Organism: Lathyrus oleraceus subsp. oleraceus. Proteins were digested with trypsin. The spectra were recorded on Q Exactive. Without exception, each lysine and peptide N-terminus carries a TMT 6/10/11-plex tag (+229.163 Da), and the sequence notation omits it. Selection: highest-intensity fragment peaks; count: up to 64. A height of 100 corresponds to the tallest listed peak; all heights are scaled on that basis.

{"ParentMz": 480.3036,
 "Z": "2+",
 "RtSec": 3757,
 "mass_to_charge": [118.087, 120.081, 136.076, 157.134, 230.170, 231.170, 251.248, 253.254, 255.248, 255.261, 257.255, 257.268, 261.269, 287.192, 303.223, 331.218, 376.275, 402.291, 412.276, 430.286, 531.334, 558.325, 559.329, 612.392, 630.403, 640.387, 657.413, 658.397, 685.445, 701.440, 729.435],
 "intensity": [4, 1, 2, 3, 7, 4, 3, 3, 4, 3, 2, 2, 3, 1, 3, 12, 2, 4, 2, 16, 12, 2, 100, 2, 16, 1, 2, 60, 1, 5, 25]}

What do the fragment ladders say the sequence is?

For precursor m/z 480.3036 and charge 2+: neutral mass 958.593 Da.

The b ladder begins at 1.007 (a proton) and is read from the N-terminus:
b1 331.218: +330.211 = T with the terminal +229.16
b2 430.286: +99.068 = V
b3 559.329: +129.043 = E
b4 658.397: +99.068 = V
b5 729.435: +71.038 = A
From the final b ion to the full peptide (MH+, water subtracted): 212.15 = perhaps L/I + V (order unknown)

Putting the steps together: TVEVA(212.15 Da). This is not a full sequence.

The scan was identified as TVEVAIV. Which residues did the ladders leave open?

The gap of 212.15 is IV, calculated 212.152.
The peptide's calculated mass is 958.590 Da.

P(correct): 99%
Matched peaks: 118.087 y(1) | 230.170 intact tag | 231.170 y(2) | 303.223 a(1) | 331.218 b(1) | 402.291 a(2) | 412.276 b(2)-H2O | 430.286 b(2) | 531.334 a(3) | 559.329 b(3) | 630.403 a(4) | 640.387 b(4)-H2O | 658.397 b(4) | 701.440 a(5) | 729.435 b(5)